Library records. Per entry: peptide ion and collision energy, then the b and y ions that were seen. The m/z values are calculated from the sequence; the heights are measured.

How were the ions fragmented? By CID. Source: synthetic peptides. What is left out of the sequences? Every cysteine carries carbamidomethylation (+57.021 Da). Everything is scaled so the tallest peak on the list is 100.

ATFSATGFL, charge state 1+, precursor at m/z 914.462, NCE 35
437.239:6 "y4"
478.230:6 "b5"
508.277:6 "y5"
579.277:10 "b6"
595.309:8 "y6"
636.299:17 "b7"
742.377:10 "y7"
783.367:100 "b8"

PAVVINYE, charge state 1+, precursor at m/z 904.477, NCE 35
268.166:6 "b3"
311.124:5 "y2"
367.234:29 "b4"
425.167:3 "y3"
480.318:37 "b5"
538.251:10 "y4"
594.361:30 "b6"
637.319:10 "y5"
736.388:4 "y6"
757.424:100 "b7"

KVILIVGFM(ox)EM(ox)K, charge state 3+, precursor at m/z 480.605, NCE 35
147.113:3 "y1"
227.673:3 "b4++"
284.215:3 "b5++"
285.617:4 "y4++"
294.148:3 "y2"
333.749:38 "b6++"
341.255:5 "b3"
359.151:18 "y5++"
362.260:31 "b7++"
387.662:71 "y6++"
423.191:9 "y3"
435.794:18 "b8++"
437.196:95 "y7++"
454.339:14 "b4"
493.738:4 "y8++"
509.312:7 "b9++"
550.280:2 "y9++"
567.423:100 "b5"
570.226:18 "y4"
573.833:9 "b10++"
606.822:10 "y10++"
647.351:35 "b11++"
656.356:6 "y11++"
666.491:28 "b6"
717.295:27 "y5"
723.513:12 "b7"
774.316:67 "y6"
873.384:7 "y7"

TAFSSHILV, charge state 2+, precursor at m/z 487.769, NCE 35
173.092:27 "b2"
231.170:9 "y2"
320.160:11 "b3"
344.254:3 "y3"
372.687:9 "b7++"
401.727:32 "y7++"
407.193:6 "b4"
429.229:100 "b8++"
437.245:2 "y8++"
481.313:1 "y4"
568.345:7 "y5"
631.283:5 "b6"
655.377:28 "y6"
744.367:35 "b7"
802.446:95 "y7"
857.452:72 "b8"
873.483:1 "y8"

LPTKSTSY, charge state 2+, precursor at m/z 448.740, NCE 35
182.081:15 "y1"
211.144:7 "b2"
269.113:3 "y2"
293.148:2 "y5++"
343.671:2 "y6++"
358.203:2 "b7++"
392.198:100 "y7++"
440.287:50 "b4"
527.319:4 "b5"
585.288:3 "y5"
628.366:1 "b6"
686.336:21 "y6"
715.398:7 "b7"
783.388:14 "y7"

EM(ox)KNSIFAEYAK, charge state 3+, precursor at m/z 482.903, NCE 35
291.150:2 "y5++"
360.173:12 "b6++"
364.684:47 "y6++"
381.213:3 "y3"
421.226:1 "y7++"
433.707:3 "b7++"
464.742:2 "y8++"
510.256:10 "y4"
581.293:23 "y5"
606.255:2 "b5"
719.339:4 "b6"
728.361:100 "y6"

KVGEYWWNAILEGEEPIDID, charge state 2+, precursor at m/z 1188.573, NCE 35
414.235:2 "b4"
475.240:1 "y4"
572.293:68 "y5"
577.298:9 "b5"
624.314:1 "b10++"
701.335:17 "y6"
745.377:2 "b12++"
763.377:18 "b6"
773.888:2 "b13++"
830.378:4 "y7"
838.409:3 "b14++"
887.399:22 "y8"
902.931:6 "b15++"
949.457:27 "b7"
951.457:14 "b16++"
1007.999:13 "b17++"
1016.442:31 "y9"
1063.500:20 "b8"
1065.513:73 "b18++"
1122.055:74 "b19++"
1129.526:65 "y10"
1134.537:35 "b9"
1242.610:11 "y11"
1247.621:100 "b10"
1313.647:8 "y12"
1360.705:58 "b11"
1427.690:11 "y13"
1489.747:71 "b12"
1546.769:7 "b13"
1613.769:12 "y14"
1675.812:30 "b14"
1799.849:5 "y15"
1804.854:69 "b15"
1962.912:1 "y16"

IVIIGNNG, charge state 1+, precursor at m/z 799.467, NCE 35
326.244:40 "b3"
361.147:16 "y4"
439.328:34 "b4"
474.231:100 "y5"
496.349:20 "b5"
587.315:68 "y6"
610.392:17 "b6"
686.383:24 "y7"
724.435:55 "b7"

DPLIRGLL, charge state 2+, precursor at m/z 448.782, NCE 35
132.102:13 "y1"
213.087:11 "b2"
245.186:3 "y2"
298.182:2 "b5++"
302.207:7 "y3"
326.171:65 "b3"
326.692:14 "b6++"
342.742:38 "y6++"
383.235:86 "b7++"
391.268:39 "y7++"
439.255:49 "b4"
458.309:72 "y4"
571.393:100 "y5"
595.356:30 "b5"
652.378:6 "b6"
684.477:37 "y6"
765.462:66 "b7"

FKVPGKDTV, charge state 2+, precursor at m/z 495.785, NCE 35
219.134:1 "y2"
231.632:6 "y4++"
276.171:44 "b2"
358.203:5 "y7++"
375.239:50 "b3"
422.250:2 "y8++"
437.245:8 "b8++"
472.292:2 "b4"
519.277:2 "y5"
616.330:100 "y6"
657.408:1 "b6"
715.398:50 "y7"
772.435:2 "b7"